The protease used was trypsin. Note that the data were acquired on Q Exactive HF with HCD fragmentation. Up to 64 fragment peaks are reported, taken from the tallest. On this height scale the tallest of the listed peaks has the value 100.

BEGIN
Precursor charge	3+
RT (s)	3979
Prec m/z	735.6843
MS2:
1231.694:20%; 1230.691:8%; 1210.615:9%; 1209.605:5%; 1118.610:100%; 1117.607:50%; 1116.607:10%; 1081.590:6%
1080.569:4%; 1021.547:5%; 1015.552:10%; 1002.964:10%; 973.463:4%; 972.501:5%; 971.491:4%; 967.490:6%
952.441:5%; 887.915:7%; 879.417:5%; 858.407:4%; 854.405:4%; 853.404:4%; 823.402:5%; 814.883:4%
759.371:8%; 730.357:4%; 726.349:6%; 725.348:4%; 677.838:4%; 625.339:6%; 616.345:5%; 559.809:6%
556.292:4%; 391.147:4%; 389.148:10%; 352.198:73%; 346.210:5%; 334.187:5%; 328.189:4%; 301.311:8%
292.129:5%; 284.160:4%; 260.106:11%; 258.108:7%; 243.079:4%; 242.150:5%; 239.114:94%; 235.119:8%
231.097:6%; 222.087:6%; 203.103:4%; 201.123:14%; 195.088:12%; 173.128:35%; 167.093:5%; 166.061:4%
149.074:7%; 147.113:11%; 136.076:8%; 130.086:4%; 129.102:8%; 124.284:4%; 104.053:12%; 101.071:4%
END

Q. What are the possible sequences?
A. SLTEEQYQDFEARYVQAK (prob. 0.99)

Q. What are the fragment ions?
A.
immonium Q: 101.071
y1-18: 129.102
y1-17: 130.086
immonium Y: 136.076
y1: 147.113
a2: 173.128
b2: 201.123
b3-18: 284.160
y3: 346.210
y9^2: 556.292
y11^2: 677.838
y12^2: 759.371
y13-17^2: 814.883
y13^2: 823.402
y14-17^2: 879.417
y14^2: 887.915
y15^2: 952.441
y16^2: 1002.964
y10-17: 1209.605